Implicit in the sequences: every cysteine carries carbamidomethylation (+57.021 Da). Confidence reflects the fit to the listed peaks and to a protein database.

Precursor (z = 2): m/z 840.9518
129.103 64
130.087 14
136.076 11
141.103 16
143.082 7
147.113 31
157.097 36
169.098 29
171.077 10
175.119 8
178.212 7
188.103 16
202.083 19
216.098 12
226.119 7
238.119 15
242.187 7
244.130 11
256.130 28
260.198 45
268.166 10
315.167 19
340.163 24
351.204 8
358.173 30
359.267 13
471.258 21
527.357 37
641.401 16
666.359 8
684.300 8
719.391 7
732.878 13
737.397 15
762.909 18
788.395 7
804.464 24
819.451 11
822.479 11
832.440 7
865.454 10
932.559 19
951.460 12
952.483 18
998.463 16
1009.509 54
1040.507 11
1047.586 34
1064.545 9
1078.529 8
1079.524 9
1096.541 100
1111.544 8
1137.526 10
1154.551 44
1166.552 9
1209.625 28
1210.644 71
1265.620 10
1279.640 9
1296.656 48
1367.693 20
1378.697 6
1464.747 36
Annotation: [(147.113, "y1"), (260.198, "y2"), (359.267, "y3"), (527.357, "y5"), (641.401, "y6"), (804.464, "y7"), (932.559, "y8"), (1047.586, "y9"), (1210.644, "y10"), (1040.507, "b8"), (1154.551, "b9"), (129.103, "y1-H2O"), (130.087, "y1-NH3"), (242.187, "y2-H2O"), (832.440, "parent-NH3(2+)"), (268.166, "int(PAV)"), (136.076, "imm(Y)")]
Best match: (ac)-ISN(deam)LYDKYNPAVLK [90%]
Modified residues: acetylation on the N-terminus and deamidation on N3
Formula: C78H121N17O24
Calculated mass: 1679.8770 Da
Bonds covered: 9 of 13
Precursor neutral mass: 1679.889 Da

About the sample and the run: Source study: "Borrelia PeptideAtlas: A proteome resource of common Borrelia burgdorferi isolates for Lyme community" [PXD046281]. Organism(s): Borreliella burgdorferi. Sample conditions: run type: fraction series; strain: B31-5A4; extract: total proteome, high pH reversed-phase fractionation; fraction: fraction 10.